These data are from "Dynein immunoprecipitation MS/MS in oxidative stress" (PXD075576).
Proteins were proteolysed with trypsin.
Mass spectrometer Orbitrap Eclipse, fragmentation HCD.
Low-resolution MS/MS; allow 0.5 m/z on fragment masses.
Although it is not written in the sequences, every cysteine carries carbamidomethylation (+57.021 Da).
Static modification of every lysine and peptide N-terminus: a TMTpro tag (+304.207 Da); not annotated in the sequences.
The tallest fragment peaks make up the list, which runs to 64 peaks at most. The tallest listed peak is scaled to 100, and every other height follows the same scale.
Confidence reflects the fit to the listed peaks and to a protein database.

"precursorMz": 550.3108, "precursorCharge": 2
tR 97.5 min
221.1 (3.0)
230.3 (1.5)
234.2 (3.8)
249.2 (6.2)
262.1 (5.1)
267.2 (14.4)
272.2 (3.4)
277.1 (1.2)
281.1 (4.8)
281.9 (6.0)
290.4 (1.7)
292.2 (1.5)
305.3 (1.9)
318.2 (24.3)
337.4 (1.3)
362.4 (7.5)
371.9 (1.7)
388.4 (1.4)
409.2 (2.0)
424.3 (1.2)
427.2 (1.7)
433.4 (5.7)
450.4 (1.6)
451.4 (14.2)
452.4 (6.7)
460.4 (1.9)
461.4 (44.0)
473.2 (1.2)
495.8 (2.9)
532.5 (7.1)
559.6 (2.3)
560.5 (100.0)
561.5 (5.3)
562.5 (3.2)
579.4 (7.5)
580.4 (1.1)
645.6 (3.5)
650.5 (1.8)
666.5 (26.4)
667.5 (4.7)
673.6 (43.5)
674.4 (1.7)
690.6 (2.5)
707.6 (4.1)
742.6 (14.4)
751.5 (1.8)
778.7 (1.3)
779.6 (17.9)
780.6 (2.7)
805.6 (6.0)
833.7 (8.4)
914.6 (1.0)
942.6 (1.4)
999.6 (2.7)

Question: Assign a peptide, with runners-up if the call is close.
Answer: GVVLCTF
Confidence: strong, 95%

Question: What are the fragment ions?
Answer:
- y2, 267.2
- y3, 427.2
- b1, 362.4
- b2, 461.4
- b3, 560.5
- b4, 673.6
- b5, 833.7
- y2-H2O, 249.2
- a2, 433.4
- a3, 532.5
- a4, 645.6
- a5, 805.6
- b3+i, 561.5
- b4+i, 674.4

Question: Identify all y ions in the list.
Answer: y2 and y3.

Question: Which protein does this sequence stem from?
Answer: Small ribosomal subunit protein uS12m (MRPS12, O15235), residues 60 to 66.